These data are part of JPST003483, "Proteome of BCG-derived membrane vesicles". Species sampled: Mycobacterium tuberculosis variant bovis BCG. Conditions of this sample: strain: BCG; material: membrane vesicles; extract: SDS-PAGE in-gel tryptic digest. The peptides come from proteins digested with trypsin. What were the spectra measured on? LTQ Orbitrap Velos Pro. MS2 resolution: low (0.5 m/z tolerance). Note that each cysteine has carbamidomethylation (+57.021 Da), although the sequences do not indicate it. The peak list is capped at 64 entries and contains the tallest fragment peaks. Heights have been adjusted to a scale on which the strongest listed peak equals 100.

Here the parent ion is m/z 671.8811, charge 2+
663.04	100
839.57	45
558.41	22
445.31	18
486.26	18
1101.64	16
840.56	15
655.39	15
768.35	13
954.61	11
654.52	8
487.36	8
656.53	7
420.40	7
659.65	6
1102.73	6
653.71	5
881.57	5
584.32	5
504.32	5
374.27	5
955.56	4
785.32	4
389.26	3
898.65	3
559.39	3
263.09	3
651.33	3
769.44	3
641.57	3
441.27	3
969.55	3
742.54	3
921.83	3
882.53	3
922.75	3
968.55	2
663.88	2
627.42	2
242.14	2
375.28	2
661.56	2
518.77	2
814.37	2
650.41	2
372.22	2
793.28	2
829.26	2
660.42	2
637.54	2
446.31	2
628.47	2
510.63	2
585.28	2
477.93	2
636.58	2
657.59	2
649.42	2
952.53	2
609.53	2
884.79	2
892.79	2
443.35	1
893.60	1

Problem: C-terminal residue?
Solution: That is arginine (R).

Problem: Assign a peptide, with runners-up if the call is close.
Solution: QLFDPALLAQAR (very strong, 99%)

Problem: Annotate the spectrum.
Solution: 374.27 -> y(3), 445.31 -> y(4), 558.41 -> y(5), 742.54 -> y(7), 839.57 -> y(8), 420.40 -> y(8)++, 954.61 -> y(9), 1101.64 -> y(10), 242.14 -> b(2), 389.26 -> b(3), 504.32 -> b(4), 898.65 -> b(8), 969.55 -> b(9), 486.26 -> b(4)-H2O, 584.32 -> b(5)-NH3, 655.39 -> b(6)-NH3, 768.35 -> b(7)-NH3, 881.57 -> b(8)-NH3, 654.52 -> y(6)-NH3 or b(6)-H2O, 663.04 -> precursor-H2O++, 446.31 -> y(4) isotope, 559.39 -> y(5) isotope, 585.28 -> b(5)-NH3 isotope, 656.53 -> b(6)-NH3 isotope, 769.44 -> b(7)-NH3 isotope, 840.56 -> y(8) isotope, 882.53 -> b(8)-NH3 isotope, 955.56 -> y(9) isotope, 1102.73 -> y(10) isotope

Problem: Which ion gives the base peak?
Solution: The peak at m/z 663.04 belongs to precursor-H2O++, i.e. the whole peptide after loss of water.

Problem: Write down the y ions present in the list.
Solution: y3, y4, y5, y7, y8, y9 and y10.

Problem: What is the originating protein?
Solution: 2-oxoadipate dioxygenase/decarboxylase (Rv3292, P9WL01), residues 155 to 166.